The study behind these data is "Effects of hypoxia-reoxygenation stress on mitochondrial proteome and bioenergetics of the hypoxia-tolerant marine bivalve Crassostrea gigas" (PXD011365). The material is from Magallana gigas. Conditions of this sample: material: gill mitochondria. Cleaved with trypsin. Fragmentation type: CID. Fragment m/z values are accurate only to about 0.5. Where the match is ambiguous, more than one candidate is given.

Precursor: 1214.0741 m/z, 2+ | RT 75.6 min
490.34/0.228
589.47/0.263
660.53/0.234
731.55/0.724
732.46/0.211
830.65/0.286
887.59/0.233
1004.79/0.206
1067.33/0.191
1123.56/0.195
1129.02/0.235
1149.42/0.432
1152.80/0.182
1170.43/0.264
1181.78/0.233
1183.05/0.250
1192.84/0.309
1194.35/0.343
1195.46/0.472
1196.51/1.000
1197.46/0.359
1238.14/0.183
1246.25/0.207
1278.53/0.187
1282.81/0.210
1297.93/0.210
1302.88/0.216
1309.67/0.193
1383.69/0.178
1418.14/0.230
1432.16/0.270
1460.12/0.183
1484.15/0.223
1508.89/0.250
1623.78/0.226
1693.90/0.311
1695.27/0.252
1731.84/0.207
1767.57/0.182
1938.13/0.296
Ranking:
1. SASEM(ox)VLADDNFSTIVAAVEEGR (0.90)
Error: +2.7 ppm; Share of listed intensity explained: 30%; Measured neutral mass: 2426.134 Da
Fragment matches: 490.34: y4 | 589.47: y5 | 660.53: y6 | 731.55: y7 | 732.46: y7 isotope | 830.65: y8 | 1149.42: b11 | 1278.53: b12-H2O or y12 | 1383.69: b13 | 1693.90: y16 | 1938.13: b19